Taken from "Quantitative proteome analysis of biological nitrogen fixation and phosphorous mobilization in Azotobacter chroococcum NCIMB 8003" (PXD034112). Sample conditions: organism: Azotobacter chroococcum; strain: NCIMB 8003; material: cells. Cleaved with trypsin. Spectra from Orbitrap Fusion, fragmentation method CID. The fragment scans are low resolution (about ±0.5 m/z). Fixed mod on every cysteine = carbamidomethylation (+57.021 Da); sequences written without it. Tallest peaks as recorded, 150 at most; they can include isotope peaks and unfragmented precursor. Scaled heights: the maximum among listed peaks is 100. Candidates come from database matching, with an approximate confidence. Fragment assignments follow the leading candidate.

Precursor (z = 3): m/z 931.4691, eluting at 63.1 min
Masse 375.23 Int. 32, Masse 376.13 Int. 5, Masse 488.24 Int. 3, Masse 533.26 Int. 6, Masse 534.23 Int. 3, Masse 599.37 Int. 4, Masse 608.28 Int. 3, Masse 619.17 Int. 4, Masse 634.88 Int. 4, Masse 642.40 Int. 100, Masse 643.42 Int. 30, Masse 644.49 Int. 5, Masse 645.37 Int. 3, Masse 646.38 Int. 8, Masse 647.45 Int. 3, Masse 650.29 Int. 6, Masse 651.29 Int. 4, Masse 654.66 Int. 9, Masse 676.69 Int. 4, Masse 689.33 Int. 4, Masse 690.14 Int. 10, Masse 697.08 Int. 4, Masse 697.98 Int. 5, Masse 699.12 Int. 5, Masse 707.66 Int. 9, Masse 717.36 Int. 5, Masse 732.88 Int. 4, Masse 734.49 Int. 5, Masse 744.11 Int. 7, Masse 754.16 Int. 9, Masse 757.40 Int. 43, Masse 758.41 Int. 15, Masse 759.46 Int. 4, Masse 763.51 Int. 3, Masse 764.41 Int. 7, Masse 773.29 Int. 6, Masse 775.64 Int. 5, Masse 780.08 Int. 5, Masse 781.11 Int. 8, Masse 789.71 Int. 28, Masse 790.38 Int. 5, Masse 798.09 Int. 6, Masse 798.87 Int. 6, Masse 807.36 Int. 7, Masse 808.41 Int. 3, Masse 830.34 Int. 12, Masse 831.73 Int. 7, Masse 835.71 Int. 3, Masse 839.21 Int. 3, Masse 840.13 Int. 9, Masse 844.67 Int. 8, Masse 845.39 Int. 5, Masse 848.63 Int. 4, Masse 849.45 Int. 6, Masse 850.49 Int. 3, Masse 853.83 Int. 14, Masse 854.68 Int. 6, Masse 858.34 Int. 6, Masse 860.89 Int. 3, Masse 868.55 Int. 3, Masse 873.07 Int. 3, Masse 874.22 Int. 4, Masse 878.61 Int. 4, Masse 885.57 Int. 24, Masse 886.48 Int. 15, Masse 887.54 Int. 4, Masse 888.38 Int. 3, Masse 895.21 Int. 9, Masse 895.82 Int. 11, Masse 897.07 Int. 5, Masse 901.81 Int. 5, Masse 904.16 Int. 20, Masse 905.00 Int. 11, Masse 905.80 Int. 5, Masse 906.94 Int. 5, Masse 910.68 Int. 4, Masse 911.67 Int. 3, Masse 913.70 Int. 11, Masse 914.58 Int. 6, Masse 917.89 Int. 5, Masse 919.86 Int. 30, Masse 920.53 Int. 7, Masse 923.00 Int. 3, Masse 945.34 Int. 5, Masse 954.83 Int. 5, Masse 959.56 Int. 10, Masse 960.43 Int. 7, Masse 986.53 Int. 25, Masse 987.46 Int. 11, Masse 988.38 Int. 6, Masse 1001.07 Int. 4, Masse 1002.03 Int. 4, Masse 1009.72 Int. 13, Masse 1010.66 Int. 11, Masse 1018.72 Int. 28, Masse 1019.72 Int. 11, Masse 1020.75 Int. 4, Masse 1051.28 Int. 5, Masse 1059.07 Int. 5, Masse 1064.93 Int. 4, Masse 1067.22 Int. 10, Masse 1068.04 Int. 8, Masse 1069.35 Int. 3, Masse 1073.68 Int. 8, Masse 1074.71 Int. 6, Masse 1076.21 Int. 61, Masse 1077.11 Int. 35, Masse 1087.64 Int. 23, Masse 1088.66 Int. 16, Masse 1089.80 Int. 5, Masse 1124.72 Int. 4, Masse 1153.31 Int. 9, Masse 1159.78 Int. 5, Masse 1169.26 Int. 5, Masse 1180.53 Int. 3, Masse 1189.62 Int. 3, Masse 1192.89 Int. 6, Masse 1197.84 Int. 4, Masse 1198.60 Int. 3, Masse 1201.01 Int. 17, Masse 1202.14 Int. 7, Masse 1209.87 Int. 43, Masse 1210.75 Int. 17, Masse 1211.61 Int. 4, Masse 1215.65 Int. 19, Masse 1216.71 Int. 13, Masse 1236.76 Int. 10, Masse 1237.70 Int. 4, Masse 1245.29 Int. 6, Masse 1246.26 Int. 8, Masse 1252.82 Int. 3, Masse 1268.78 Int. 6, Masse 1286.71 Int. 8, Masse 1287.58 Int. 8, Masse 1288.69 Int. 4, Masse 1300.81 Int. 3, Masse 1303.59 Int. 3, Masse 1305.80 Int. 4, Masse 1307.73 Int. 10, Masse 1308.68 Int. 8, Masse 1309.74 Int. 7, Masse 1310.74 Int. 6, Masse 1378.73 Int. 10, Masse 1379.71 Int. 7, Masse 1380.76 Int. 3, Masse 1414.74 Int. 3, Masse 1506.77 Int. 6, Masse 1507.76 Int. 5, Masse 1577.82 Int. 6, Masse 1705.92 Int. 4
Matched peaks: 375.23 -> y3 | 376.13 -> y3+i | 488.24 -> y4 | 533.26 -> b4 | 642.40 -> y6 | 643.42 -> y6+i | 646.38 -> b5 | 647.45 -> b5+i | 654.66 -> b11^2 | 690.14 -> b12^2 | 717.36 -> b6 | 754.16 -> b13^2 | 757.40 -> y7 | 758.41 -> y7+i | 789.71 -> b14^2 | 830.34 -> b7 | 853.83 -> b15^2 | 885.57 -> y8 | 886.48 -> y8+i | 895.21 -> b16-H2O^2 | 904.16 -> b16^2 | 959.56 -> b8 | 960.43 -> b8+i | 986.53 -> y9 | 987.46 -> y9+i | 1009.72 -> b18-H2O^2 | 1018.72 -> b18^2 | 1067.22 -> b19-H2O^2 | 1076.21 -> b19^2 | 1087.64 -> y10 | 1088.66 -> y10+i | 1153.31 -> b21^2 | 1209.87 -> b22^2 | 1215.65 -> y11 | 1216.71 -> y11+i | 1286.71 -> y12 | 1287.58 -> y12+i | 1307.73 -> b11 | 1308.68 -> b11+i | 1378.73 -> b12 | 1379.71 -> b12+i | 1414.74 -> y13 | 1506.77 -> b13 | 1507.76 -> b13+i | 1577.82 -> b14 | 1705.92 -> b15
Candidates:
- NRFDIALENYAAQAQTTQDPGIAER - 99%
Mods: none; Elemental formula: C119H186N36O42; Monoisotopic mass: 2791.3525 Da; Mass error: +11.8 ppm; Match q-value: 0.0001; Observed mass: 2791.385 Da